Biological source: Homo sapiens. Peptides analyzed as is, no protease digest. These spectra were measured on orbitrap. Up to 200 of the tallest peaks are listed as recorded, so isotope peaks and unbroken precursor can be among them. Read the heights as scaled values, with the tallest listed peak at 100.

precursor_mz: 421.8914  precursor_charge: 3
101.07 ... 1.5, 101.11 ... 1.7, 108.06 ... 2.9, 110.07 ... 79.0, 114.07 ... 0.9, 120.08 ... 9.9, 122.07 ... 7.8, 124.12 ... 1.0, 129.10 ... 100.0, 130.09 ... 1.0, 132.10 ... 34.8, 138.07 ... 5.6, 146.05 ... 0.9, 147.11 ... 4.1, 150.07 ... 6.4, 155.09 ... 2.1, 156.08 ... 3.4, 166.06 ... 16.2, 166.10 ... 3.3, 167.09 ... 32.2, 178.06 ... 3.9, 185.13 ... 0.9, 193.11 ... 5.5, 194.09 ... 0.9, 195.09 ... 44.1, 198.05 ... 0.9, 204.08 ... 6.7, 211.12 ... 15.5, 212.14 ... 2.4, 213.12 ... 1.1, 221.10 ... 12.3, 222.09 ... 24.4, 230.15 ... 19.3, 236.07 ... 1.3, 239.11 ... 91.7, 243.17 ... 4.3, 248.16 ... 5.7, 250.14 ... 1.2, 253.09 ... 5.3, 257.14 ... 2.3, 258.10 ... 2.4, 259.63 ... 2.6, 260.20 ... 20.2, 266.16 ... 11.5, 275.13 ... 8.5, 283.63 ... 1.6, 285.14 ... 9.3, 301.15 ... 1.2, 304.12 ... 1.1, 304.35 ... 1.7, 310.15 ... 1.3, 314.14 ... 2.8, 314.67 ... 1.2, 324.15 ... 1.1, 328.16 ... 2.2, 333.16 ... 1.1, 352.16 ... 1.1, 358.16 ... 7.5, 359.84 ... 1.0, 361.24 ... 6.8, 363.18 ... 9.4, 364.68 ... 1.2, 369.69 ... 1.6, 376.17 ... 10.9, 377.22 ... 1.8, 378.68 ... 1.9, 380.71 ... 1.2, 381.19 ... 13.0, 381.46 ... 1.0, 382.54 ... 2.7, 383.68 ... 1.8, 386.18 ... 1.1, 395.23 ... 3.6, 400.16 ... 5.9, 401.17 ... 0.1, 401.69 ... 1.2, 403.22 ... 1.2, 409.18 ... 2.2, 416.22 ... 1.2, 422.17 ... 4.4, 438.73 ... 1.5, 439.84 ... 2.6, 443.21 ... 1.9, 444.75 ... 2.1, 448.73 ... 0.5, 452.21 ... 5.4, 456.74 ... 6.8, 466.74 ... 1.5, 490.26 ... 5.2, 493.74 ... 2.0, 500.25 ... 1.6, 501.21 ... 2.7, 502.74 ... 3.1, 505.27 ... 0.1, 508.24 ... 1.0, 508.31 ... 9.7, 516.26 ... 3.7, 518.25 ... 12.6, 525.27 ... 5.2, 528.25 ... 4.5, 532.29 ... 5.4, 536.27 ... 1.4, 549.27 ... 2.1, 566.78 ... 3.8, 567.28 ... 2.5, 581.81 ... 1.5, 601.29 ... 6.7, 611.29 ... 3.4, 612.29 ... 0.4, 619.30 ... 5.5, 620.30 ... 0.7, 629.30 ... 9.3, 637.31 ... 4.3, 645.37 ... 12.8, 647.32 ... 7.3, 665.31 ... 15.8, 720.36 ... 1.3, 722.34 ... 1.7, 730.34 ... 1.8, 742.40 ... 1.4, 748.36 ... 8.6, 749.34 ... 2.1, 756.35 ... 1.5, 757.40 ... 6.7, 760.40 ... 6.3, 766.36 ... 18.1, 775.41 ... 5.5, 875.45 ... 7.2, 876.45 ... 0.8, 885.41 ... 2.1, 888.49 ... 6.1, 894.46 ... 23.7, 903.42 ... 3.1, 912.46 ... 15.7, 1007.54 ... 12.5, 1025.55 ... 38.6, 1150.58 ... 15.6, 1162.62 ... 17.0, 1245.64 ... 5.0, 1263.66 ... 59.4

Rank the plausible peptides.
THHKDHFTKL [0.99]

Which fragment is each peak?
132.10 is y1, 260.20 is y2, 361.24 is y3, 508.31 is y4, 645.37 is y5, 760.40 is y6, 380.71 is y6++, 888.49 is y7, 444.75 is y7++, 1025.55 is y8, 1162.62 is y9, 581.81 is y9++, 239.11 is b2, 376.17 is b3, 619.30 is b5, 310.15 is b5++, 756.35 is b6, 378.68 is b6++, 903.42 is b7, 452.21 is b7++, 502.74 is b8++, 566.78 is b9++, 243.17 is y2-NH3, 314.67 is y5-NH3++, 742.40 is y6-H2O, 1007.54 is y8-H2O, 221.10 is b2-H2O, 358.16 is b3-H2O, 601.29 is b5-H2O, 301.15 is b5-H2O++, 885.41 is b7-H2O, 443.21 is b7-H2O++, 493.74 is b8-H2O++, 211.12 is a2, 416.22 is precursor-NH3+++, 1263.66 is precursor, 377.22 is int(FTK), 381.19 is int(HKD), 386.18 is int(HFT), 400.16 is int(DHF), 403.22 is int(HHK), 518.25 is int(HHKD), 528.25 is int(KDHF), 101.11 is imm K, 110.07 is imm H, 120.08 is imm F, 401.17 is int(DHF) 13C, 620.30 is b5 13C

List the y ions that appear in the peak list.
y1, y2, y3, y4, y5, y6, y7, y8 and y9.

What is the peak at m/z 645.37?
The ion y5 accounts for m/z 645.37: the last 5 residues (HFTKL), charge 1+.

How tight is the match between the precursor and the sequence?
The computed m/z is 421.8913; the error is therefore +0.3 ppm.